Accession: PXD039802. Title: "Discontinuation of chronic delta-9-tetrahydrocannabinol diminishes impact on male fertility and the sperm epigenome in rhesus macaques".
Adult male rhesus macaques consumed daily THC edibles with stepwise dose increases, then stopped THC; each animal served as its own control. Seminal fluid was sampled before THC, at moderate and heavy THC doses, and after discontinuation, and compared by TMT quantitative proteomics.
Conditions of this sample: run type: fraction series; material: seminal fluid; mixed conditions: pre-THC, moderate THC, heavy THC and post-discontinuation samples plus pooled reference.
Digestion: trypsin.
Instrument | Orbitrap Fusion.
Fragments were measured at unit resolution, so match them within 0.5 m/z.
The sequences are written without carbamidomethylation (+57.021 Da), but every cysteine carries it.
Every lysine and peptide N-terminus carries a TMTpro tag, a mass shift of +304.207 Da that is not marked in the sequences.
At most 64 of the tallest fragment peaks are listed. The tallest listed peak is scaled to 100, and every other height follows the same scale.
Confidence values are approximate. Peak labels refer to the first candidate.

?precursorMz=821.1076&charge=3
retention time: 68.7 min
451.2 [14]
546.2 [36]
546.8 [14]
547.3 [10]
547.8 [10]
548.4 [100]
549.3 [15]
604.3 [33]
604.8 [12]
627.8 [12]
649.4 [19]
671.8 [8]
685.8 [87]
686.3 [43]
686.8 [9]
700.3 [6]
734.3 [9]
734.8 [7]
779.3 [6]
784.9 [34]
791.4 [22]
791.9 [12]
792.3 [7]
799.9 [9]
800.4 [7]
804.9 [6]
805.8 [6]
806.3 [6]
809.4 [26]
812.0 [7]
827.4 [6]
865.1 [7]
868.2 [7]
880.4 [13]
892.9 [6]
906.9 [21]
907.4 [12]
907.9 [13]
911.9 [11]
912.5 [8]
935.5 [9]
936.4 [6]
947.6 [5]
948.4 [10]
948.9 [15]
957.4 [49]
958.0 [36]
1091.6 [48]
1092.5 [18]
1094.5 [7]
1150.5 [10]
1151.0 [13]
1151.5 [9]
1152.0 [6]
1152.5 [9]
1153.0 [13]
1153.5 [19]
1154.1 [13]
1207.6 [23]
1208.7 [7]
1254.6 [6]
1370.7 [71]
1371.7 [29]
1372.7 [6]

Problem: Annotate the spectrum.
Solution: 451.2 = y1 | 548.4 = y2 | 649.4 = y3 | 809.4 = y4 | 880.4 = y5 | 1091.6 = y7 | 546.2 = y7++ | 1254.6 = y8 | 627.8 = y8++ | 947.6 = b5 | 1094.5 = b6 | 1207.6 = b7 | 604.3 = b7++ | 1370.7 = b8 | 685.8 = b8++ | 734.3 = b9++ | 791.9 = b10++ | 827.4 = b11++ | 906.9 = b12++ | 957.4 = b13++ | 948.4 = b13-H2O++ | 549.3 = y2 isotope | 1092.5 = y7 isotope | 1208.7 = b7 isotope | 1371.7 = b8 isotope

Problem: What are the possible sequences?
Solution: EREEVFLYPNACTPK - 99%

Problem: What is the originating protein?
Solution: Lipase I (LIPI, A0A1D5QVU5), residues 444 to 458.

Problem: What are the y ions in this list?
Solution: y1, y2, y3, y4, y5, y7 and y8.

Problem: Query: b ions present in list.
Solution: b5, b6, b7, b8, b9, b10, b11, b12 and b13.

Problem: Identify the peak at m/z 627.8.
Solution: Ion: y8++. m/z: 627.8. Corresponds to the last 8 residues (YPNACTPK), charge 2+.